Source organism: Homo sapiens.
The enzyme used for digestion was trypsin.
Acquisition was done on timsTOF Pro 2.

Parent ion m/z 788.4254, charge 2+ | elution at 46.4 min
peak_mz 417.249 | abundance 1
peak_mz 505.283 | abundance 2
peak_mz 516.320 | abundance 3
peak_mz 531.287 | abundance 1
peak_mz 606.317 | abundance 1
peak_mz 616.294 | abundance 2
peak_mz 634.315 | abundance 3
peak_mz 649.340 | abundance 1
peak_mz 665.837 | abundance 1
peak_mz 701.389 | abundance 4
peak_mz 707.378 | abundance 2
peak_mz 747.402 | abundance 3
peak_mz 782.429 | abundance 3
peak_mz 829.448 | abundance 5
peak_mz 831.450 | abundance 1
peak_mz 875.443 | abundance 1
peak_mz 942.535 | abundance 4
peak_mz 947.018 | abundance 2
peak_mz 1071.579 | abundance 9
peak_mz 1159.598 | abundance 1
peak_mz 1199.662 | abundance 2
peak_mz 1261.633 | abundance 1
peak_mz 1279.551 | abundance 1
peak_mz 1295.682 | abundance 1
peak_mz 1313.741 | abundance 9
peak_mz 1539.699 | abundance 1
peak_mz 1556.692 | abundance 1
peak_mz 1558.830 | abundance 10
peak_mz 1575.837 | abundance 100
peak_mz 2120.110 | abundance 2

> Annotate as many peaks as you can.
- 417.249: y(4)
- 505.283: b(4)
- 516.320: y(5)
- 634.315: b(5)
- 665.837: b(12)++
- 701.389: y(7)
- 747.402: b(6)
- 829.448: y(8)
- 942.535: y(9)
- 1071.579: y(10)
- 1159.598: b(10)
- 1199.662: y(11)
- 1295.682: y(12)-H2O
- 1313.741: y(12)
- 1575.837: parent

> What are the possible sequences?
YVNKEIQNAVNGVK (99%)

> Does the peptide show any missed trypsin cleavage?
The sequence shows 1: after K4.

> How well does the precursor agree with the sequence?
Expected m/z 788.4281; deviation -3.4 ppm.

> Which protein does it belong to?
Clusterin (CLU, P10909), residues 41 to 54.